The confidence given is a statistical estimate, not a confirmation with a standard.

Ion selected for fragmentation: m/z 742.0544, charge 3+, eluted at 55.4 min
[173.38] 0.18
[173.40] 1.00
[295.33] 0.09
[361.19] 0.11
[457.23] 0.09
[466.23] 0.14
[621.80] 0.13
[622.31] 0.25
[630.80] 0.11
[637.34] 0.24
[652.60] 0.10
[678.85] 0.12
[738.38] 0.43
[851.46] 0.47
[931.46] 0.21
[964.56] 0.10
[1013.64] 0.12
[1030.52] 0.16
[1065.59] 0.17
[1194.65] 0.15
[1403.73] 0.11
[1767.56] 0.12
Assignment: TSRDEAVTAVETLLTYLGER
Conf.: probable
Theoretical neutral mass: 2223.1383 Da | Mass error: +1.4 ppm | Share of listed intensity explained: 63% | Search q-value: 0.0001 | From protein: GTP cyclohydrolase 1 (folE, A0A0D8FV45) | Location: 2-21 | Protein's organism: Ferrimicrobium acidiphilum | Neutral mass: 2223.141 Da
Assigned peaks:
361.19,y3
457.23,b9-H2O^2
466.23,b9^2
621.80,b12-H2O^2
622.31,b12-NH3^2
630.80,b12^2
637.34,y5
678.85,b13-NH3^2
738.38,y6
851.46,y7
931.46,b9
964.56,y8
1030.52,b10
1065.59,y9
1194.65,y10

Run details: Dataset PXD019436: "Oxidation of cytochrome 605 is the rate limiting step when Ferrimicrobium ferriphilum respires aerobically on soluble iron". This one is from Ferrimicrobium acidiphilum DSM 19497. The sample: run type: fraction series; strain: DSM 19497; material: cells; fraction: basic reverse phase fraction 02. Proteolysis: trypsin. The spectra come from Orbitrap Fusion, and fragmentation was by HCD.